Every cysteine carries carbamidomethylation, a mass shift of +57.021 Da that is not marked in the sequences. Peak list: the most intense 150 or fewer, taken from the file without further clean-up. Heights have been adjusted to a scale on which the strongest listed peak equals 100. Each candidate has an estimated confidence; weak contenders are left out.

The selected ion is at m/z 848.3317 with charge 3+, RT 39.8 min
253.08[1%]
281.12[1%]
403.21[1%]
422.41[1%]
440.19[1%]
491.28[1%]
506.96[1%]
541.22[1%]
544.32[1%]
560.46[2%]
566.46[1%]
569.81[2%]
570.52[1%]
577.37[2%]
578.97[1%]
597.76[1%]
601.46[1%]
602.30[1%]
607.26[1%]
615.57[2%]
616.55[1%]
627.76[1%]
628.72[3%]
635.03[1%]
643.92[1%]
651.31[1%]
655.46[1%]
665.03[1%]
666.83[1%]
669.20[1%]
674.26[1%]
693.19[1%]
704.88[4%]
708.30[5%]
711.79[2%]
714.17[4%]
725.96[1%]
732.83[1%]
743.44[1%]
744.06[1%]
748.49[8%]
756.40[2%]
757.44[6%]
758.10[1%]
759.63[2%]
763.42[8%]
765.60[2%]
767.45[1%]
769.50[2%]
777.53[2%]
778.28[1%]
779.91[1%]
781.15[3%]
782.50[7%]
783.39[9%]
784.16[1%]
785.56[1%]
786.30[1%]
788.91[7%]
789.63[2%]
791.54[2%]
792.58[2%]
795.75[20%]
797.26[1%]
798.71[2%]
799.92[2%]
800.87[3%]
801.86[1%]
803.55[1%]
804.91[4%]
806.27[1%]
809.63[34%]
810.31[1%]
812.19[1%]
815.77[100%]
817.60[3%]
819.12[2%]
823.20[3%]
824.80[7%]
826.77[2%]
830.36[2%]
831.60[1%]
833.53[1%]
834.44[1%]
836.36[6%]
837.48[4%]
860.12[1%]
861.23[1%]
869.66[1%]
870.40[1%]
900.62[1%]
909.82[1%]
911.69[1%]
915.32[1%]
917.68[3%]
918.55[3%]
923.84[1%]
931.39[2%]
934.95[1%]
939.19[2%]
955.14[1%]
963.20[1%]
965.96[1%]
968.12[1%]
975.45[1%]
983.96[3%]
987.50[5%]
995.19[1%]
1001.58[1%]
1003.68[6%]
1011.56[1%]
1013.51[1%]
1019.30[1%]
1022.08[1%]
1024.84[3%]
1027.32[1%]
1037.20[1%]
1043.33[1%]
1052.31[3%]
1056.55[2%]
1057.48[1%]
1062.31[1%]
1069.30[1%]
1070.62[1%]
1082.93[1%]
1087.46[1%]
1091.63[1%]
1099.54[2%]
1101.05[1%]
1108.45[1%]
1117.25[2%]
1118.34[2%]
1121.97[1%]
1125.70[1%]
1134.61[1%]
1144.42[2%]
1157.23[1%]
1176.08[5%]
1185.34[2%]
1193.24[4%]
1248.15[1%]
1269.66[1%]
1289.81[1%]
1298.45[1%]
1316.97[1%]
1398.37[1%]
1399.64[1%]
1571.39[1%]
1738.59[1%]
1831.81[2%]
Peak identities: 704.88 b15-H2O(2+), 795.75 y22(3+), 804.91 b17-H3PO4(2+), 815.77 parent-H3PO4(3+), 824.80 y23(3+), 918.55 b18(2+), 931.39 y17-H3PO4(2+), 983.96 b19(2+), 1003.68 y19-H3PO4(2+), 1052.31 y19(2+), 1176.08 b23-H2O(2+), 1193.24 y22(2+)
First choice: ASPALGSGHHDGS[+79.9663]GDS[+79.9663]LEMSSLDR (confidence 90%)
PTMs: phosphorylation on S13 and phosphorylation on S16; Formula: C95H153N31O45P2S; Monoisotopic mass: 2541.9833 Da; Error: -3.9 ppm; Matched intensity: 39%

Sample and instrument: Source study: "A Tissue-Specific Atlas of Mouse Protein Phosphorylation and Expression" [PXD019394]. This one is from Mus musculus. Sample conditions: run type: fraction series; material: testis; extract: phosphopeptides, SCX-IMAC enrichment; fraction: 8. For digestion, trypsin was used. Recorded with CID fragmentation (instrument: LTQ Orbitrap). MS2 resolution: low (0.5 m/z tolerance).